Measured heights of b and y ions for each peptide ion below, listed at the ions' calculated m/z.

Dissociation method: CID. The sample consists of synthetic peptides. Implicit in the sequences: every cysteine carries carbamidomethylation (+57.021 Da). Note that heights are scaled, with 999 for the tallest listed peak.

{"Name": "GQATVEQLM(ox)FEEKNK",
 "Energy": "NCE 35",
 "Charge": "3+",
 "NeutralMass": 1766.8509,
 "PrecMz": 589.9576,
 "MZ": [186.087, 257.124, 527.766, 656.316, 705.850, 756.374, 791.893, 794.404],
 "RelativeIntensity": [50, 30, 10, 110, 100, 330, 999, 10],
 "assignment": ["b2+", "b3+", "y8++", "y10++", "y11++", "y12++", "y13++", "y6+"]}

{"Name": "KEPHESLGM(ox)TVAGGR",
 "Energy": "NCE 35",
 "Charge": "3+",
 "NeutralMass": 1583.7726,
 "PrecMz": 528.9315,
 "MZ": [175.119, 230.137, 232.140, 246.632, 258.145, 280.661, 289.162, 311.153, 354.669, 355.198, 360.199, 382.690, 411.211, 439.232, 439.722, 459.267, 482.748, 492.257, 513.240, 547.269, 560.315, 563.763, 613.298, 615.798, 621.299, 648.816, 664.325, 677.327, 705.838, 707.350, 708.331, 728.846, 764.372, 821.415, 877.456, 878.437, 964.488, 1025.472, 1093.531],
 "RelativeIntensity": [20, 10, 20, 10, 50, 20, 210, 30, 80, 30, 999, 30, 140, 20, 170, 320, 100, 120, 230, 30, 350, 320, 410, 80, 100, 260, 529, 40, 10, 190, 80, 60, 190, 80, 20, 60, 30, 20, 20],
 "assignment": ["y1+", "y5++", "y2+", "b4++", "b2+", "y6++", "y3+", "b5++", "b6++", "b3+", "y4+", "y8++", "b7++", "y9++", "b8++", "y5+", "y10++", "b4+", "b9++", "y11++", "y6+", "b10++", "b11++", "y12++", "b5+", "b12++", "y13++", "b13++", "b14++", "y7+", "b6+", "y14++", "y8+", "b7+", "y9+", "b8+", "y10+", "b9+", "y11+"]}

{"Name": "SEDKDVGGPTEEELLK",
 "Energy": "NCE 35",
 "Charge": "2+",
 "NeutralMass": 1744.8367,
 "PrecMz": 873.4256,
 "MZ": [260.197, 332.109, 373.281, 460.204, 502.324, 508.269, 536.780, 558.246, 575.231, 586.314, 631.366, 674.299, 687.289, 707.875, 731.321, 743.831, 760.409, 765.388, 788.342, 800.373, 829.910, 861.456, 958.509, 986.443, 1015.531, 1072.552, 1115.485, 1171.620, 1244.528, 1286.647, 1373.570, 1486.654, 1599.738],
 "RelativeIntensity": [10, 20, 40, 50, 50, 20, 30, 20, 200, 10, 80, 330, 30, 270, 110, 20, 40, 509, 70, 20, 20, 10, 180, 20, 300, 999, 70, 370, 50, 340, 60, 70, 100],
 "assignment": ["y2+", "b3+", "y3+", "b4+", "y4+", "y9++", "y10++", "b11++", "b5+", "y11++", "y5+", "b6+", "b13++", "y13++", "b7+", "b14++", "y6+", "y14++", "b8+", "b15++", "y15++", "y7+", "y8+", "b10+", "y9+", "y10+", "b11+", "y11+", "b12+", "y12+", "b13+", "b14+", "b15+"]}

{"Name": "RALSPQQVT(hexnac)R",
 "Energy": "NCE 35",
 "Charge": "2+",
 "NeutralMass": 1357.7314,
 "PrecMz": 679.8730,
 "MZ": [341.230, 428.262, 578.314, 601.822, 653.373, 880.500, 1018.516, 1131.600, 1184.627, 1202.638],
 "RelativeIntensity": [10, 10, 999, 10, 30, 20, 10, 20, 70, 90],
 "assignment": ["b3+", "b4+", "y3+", "y9++", "b6+", "b8+", "y7+", "y8+", "b9+", "y9+"]}

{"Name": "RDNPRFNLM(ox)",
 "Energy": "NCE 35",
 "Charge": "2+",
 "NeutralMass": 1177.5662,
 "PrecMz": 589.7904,
 "MZ": [272.135, 279.137, 320.170, 386.178, 393.704, 450.725, 507.267, 540.249, 639.332, 793.403, 907.445, 1013.528, 1022.472],
 "RelativeIntensity": [999, 105, 105, 421, 53, 368, 841, 158, 105, 315, 736, 105, 105],
 "assignment": ["b2+", "y2+", "b5++", "b3+", "b6++", "b7++", "b8++", "y4+", "b5+", "y6+", "y7+", "b8+", "y8+"]}

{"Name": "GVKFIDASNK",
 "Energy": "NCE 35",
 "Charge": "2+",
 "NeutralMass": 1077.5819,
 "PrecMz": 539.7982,
 "MZ": [261.156, 267.630, 285.192, 348.188, 419.225, 432.261, 461.753, 511.287, 534.252, 545.345, 647.336, 660.372, 731.409, 794.404, 818.441, 922.499, 932.484],
 "RelativeIntensity": [40, 30, 50, 50, 519, 250, 969, 20, 80, 70, 539, 370, 40, 999, 30, 110, 40],
 "assignment": ["y2+", "y5++", "b3+", "y3+", "y4+", "b4+", "y8++", "y9++", "y5+", "b5+", "y6+", "b6+", "b7+", "y7+", "b8+", "y8+", "b9+"]}

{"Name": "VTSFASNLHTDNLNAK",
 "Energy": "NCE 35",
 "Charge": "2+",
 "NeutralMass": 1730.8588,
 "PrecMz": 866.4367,
 "MZ": [332.193, 435.224, 445.277, 479.243, 506.261, 513.272, 529.767, 559.320, 587.280, 613.810, 644.302, 649.328, 674.347, 700.844, 707.336, 722.863, 757.865, 766.379, 775.394, 793.384, 816.902, 820.420, 912.453, 957.479, 1025.537, 1058.526, 1139.580, 1173.553, 1226.612, 1287.596, 1297.650, 1400.680, 1444.718, 1514.723, 1531.750, 1585.760],
 "RelativeIntensity": [100, 67, 67, 67, 67, 67, 33, 466, 67, 100, 100, 200, 200, 166, 200, 300, 166, 366, 999, 133, 333, 766, 799, 366, 366, 133, 200, 433, 566, 67, 166, 233, 100, 166, 67, 133],
 "assignment": ["y3+", "b4+", "y4+", "b9++", "b5+", "y9++", "b10++", "y5+", "b11++", "y11++", "b12++", "y12++", "y6+", "b13++", "b7+", "y13++", "b14++", "y14++", "y7+", "b15++", "y15++", "b8+", "y8+", "b9+", "y9+", "b10+", "y10+", "b11+", "y11+", "b12+", "y12+", "b13+", "y13+", "b14+", "y14+", "b15+"]}

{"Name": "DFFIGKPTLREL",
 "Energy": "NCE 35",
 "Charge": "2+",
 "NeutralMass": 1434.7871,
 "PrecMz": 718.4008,
 "MZ": [261.145, 263.103, 364.719, 410.171, 457.277, 513.819, 523.255, 530.330, 580.277, 587.353, 588.332, 631.377, 660.887, 708.372, 728.430, 856.525, 913.547, 1026.631, 1173.699],
 "RelativeIntensity": [20, 210, 180, 609, 30, 180, 110, 10, 100, 320, 40, 40, 689, 60, 999, 190, 919, 200, 40],
 "assignment": ["y2+", "b2+", "y6++", "b3+", "y8++", "y9++", "b4+", "y4+", "b5+", "y10++", "b10++", "y5+", "y11++", "b6+", "y6+", "y7+", "y8+", "y9+", "y10+"]}

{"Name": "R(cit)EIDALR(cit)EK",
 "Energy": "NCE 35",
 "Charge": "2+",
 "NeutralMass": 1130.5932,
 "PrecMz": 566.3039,
 "MZ": [258.127, 276.155, 287.135, 366.698, 400.219, 423.240, 433.241, 487.761, 515.246, 546.325, 586.283, 617.362, 699.367, 732.389, 845.473, 856.452, 974.515, 985.495],
 "RelativeIntensity": [120, 270, 130, 10, 130, 140, 609, 120, 90, 470, 30, 410, 40, 999, 889, 40, 140, 50],
 "assignment": ["b4++", "y2+", "b2+", "y6++", "b3+", "y7++", "y3+", "y8++", "b4+", "y4+", "b5+", "y5+", "b6+", "y6+", "y7+", "b7+", "y8+", "b8+"]}